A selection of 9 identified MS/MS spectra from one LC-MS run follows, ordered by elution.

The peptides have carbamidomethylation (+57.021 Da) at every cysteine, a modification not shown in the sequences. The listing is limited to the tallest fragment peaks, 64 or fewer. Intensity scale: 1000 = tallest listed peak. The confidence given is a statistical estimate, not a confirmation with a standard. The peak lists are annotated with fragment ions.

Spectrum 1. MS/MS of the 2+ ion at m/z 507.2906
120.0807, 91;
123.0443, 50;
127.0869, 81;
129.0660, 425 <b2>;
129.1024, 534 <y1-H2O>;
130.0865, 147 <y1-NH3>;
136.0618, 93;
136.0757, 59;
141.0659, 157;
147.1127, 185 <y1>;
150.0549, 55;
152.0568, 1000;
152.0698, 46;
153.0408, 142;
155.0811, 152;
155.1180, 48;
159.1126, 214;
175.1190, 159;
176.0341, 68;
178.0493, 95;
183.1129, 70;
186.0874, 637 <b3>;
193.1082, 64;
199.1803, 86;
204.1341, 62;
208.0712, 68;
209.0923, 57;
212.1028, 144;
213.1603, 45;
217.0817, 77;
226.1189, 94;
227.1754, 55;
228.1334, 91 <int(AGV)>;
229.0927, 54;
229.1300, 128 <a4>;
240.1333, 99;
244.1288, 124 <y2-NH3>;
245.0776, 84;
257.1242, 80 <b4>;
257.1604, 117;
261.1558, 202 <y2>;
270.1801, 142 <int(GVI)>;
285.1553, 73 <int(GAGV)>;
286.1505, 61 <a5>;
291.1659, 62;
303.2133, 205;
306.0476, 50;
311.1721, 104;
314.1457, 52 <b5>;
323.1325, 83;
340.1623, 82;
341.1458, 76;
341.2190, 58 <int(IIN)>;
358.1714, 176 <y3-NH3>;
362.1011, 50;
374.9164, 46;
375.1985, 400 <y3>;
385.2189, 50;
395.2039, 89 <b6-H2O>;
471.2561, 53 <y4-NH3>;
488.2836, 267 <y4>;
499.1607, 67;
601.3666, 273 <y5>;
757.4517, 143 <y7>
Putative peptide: GAGAGVIINNK - 99%
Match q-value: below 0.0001; Measured neutral mass: 1012.567 Da

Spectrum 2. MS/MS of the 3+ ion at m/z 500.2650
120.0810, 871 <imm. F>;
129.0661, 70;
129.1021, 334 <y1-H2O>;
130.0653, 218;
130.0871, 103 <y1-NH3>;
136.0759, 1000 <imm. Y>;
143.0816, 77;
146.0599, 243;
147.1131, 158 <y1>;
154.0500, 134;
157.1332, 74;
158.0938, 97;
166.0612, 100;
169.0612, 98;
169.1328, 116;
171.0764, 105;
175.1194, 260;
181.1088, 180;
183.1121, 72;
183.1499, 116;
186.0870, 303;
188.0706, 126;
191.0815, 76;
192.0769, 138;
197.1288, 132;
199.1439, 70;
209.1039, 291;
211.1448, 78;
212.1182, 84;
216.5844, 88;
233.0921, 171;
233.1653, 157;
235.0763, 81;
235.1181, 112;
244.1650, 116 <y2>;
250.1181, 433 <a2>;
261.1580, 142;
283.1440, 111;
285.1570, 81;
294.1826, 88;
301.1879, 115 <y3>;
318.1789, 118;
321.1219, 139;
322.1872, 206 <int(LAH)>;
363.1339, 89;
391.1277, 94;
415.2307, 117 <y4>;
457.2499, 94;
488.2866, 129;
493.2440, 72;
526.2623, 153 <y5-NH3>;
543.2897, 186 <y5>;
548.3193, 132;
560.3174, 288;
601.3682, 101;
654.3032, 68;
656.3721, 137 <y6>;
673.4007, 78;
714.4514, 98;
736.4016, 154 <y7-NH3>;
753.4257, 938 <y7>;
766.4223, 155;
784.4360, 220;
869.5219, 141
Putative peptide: NYFLAHPLQNGPK - 99%
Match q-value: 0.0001; Measured neutral mass: 1497.773 Da

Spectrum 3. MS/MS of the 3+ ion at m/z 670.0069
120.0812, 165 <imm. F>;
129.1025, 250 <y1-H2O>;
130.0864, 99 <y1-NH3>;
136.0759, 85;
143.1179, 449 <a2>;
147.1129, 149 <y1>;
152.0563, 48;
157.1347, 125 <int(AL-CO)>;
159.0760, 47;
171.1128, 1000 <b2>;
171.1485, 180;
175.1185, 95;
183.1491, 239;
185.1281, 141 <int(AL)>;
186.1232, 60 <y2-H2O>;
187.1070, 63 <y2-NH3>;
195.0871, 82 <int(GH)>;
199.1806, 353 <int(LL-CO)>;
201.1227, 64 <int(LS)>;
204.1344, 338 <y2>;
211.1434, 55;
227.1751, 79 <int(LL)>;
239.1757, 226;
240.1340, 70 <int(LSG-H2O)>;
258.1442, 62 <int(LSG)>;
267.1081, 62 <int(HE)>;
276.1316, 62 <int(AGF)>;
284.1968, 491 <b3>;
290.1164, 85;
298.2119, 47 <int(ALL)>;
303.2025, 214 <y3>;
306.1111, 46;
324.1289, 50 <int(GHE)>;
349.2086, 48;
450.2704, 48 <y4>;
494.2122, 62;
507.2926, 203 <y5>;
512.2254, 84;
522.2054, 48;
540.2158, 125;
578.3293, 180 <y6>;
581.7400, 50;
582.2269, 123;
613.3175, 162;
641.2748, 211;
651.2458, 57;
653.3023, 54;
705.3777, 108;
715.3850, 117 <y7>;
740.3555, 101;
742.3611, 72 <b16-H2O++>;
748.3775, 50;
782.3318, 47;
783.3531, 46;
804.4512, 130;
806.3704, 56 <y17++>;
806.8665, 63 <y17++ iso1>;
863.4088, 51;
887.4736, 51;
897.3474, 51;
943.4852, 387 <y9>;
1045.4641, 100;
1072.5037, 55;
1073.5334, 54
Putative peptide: VALLSGGGSGHEPMHAGFVGK - 99%
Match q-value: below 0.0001; Measured neutral mass: 2006.999 Da
Apparently also in the isolation window: TGM[+15.9949]VMVGGEITTK/2 at m/z 670.33, with 159.0760 is b2, 306.1111 is b3, 349.2086 is y3, 705.3777 is y7, 804.4512 is y8

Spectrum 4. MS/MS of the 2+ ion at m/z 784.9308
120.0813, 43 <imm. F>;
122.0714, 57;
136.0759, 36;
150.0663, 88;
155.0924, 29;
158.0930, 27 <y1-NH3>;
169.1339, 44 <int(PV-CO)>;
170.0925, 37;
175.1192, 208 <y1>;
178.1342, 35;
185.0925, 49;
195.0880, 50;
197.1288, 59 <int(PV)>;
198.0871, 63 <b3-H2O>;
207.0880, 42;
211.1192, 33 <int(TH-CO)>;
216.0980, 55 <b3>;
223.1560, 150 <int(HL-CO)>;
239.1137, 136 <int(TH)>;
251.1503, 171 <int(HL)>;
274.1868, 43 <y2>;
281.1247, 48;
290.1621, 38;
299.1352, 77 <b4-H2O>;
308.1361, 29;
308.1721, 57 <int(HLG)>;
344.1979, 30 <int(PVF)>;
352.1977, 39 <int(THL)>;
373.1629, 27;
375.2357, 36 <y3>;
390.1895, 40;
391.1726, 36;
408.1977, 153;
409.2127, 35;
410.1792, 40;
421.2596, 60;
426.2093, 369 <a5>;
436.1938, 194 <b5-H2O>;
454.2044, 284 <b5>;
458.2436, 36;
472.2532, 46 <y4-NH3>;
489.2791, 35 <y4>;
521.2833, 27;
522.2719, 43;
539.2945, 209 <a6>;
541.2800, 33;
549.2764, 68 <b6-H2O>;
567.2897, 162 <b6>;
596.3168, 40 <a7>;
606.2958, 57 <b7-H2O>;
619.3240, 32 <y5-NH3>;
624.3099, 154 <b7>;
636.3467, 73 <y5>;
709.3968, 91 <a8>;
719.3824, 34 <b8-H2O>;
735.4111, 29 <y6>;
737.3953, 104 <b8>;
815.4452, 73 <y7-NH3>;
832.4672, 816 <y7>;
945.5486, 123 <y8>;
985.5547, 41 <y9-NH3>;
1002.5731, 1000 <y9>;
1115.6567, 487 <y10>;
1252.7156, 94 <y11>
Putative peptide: GGTTHLGLPVFNTVR - 99%
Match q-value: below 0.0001; Measured neutral mass: 1567.847 Da

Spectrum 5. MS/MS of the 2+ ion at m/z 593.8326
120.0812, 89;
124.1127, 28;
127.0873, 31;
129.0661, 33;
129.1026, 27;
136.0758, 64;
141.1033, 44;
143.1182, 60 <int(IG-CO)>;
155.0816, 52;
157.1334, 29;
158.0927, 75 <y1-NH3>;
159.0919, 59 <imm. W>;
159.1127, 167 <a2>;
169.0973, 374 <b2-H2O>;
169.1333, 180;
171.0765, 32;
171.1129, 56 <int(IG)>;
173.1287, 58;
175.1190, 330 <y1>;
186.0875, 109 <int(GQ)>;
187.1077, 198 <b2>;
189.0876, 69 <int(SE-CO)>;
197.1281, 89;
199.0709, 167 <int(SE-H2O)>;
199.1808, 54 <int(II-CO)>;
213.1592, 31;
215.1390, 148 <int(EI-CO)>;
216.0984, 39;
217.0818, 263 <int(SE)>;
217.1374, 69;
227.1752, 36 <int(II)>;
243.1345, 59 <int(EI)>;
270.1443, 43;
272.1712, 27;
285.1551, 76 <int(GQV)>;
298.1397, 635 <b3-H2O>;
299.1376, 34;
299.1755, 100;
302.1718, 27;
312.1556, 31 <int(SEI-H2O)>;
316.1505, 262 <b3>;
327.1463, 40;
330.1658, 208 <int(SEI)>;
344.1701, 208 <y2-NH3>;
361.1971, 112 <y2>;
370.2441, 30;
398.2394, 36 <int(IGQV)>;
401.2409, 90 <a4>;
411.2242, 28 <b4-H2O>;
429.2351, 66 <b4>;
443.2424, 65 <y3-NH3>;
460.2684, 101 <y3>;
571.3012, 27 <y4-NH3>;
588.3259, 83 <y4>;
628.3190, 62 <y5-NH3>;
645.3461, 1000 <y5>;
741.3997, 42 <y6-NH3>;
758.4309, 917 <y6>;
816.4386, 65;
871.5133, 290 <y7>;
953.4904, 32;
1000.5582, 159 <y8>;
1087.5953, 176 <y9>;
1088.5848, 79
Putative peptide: VSEIIGQVWR - 99%
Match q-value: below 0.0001; Measured neutral mass: 1185.651 Da

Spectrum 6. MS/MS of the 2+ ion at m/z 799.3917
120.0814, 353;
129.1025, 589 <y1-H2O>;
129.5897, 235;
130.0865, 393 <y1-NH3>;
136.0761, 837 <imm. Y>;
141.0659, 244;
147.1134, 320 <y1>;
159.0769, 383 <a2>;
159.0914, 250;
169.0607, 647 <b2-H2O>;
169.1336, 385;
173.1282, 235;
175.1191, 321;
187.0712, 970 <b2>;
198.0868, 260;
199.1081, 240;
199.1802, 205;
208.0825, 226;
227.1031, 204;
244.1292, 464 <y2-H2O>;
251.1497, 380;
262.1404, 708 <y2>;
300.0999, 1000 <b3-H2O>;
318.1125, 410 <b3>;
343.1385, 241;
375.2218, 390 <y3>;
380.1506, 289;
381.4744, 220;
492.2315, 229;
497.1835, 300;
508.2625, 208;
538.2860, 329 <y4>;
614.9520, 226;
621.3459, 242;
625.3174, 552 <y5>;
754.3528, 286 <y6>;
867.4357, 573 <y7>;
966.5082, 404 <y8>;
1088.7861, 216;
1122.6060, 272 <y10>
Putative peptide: EGMASGVVIESYLDK - 99%
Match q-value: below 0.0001; Measured neutral mass: 1596.769 Da

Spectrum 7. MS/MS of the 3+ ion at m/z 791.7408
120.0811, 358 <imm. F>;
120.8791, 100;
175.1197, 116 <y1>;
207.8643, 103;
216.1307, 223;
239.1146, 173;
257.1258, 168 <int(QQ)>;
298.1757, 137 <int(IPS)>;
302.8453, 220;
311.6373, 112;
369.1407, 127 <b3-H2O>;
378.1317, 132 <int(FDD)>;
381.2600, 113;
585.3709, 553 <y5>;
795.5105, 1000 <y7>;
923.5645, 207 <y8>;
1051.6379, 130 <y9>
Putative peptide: EEQQFIFDDVAQQPIPSLLR - 90%
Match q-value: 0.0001; Measured neutral mass: 2372.201 Da

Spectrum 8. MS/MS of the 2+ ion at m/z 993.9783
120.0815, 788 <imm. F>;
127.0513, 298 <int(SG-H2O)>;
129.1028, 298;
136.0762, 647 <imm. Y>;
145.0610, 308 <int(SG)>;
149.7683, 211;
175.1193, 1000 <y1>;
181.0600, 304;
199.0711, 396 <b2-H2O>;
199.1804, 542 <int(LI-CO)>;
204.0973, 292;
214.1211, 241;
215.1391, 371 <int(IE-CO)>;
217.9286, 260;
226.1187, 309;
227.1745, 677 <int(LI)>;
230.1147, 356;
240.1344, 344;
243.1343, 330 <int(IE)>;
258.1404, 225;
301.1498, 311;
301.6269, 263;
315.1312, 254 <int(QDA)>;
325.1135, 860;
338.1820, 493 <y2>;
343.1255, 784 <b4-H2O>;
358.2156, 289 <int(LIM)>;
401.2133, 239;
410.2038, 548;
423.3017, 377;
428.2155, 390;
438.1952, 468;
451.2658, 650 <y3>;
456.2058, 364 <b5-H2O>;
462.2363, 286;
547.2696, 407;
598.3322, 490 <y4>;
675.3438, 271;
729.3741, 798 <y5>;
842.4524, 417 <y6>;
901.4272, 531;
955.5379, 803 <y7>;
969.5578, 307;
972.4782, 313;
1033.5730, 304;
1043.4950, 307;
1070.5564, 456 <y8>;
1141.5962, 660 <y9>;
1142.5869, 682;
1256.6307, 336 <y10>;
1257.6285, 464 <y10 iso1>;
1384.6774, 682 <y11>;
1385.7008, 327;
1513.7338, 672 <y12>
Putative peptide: ESGSIEQDADLIMFIYR - 99%
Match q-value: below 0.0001; Measured neutral mass: 1985.942 Da

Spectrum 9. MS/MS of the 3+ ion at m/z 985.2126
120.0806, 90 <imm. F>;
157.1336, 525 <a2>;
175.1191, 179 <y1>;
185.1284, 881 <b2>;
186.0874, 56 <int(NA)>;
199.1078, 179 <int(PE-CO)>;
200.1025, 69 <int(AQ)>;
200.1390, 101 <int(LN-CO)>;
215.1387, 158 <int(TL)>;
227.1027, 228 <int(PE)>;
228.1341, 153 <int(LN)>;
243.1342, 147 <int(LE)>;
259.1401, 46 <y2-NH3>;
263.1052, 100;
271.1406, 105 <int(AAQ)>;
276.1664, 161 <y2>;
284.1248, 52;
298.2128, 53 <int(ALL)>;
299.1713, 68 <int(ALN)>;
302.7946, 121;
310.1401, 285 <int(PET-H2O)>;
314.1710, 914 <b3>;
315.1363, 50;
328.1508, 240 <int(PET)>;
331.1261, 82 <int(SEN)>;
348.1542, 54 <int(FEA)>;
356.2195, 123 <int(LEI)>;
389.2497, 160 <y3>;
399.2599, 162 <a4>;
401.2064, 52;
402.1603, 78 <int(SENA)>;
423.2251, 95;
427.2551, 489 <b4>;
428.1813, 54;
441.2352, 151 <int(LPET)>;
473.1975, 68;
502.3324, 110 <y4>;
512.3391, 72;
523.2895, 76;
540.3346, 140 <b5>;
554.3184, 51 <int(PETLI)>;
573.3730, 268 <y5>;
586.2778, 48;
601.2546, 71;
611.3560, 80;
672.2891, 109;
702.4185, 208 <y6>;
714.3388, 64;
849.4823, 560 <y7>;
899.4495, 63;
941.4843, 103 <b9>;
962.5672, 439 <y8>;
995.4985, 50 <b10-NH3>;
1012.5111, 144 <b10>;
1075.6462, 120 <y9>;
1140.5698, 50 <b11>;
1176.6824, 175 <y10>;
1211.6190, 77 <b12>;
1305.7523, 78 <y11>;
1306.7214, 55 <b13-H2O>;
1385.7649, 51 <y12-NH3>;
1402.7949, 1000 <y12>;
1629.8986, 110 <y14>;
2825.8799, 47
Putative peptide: ALEIISENAAQALNLPETLIFEALLTR - 99%
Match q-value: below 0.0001; Measured neutral mass: 2952.616 Da

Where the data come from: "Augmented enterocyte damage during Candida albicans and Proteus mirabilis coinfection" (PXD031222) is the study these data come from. Species in the dataset: Candida albicans and Proteus mirabilis HI4320. Conditions of this sample: strain: HI4320; medium: KBM cell culture medium; treatment: none (unconditioned medium); time: 5 h. Enzyme used for proteolysis: trypsin. Instrument | Q Exactive HF.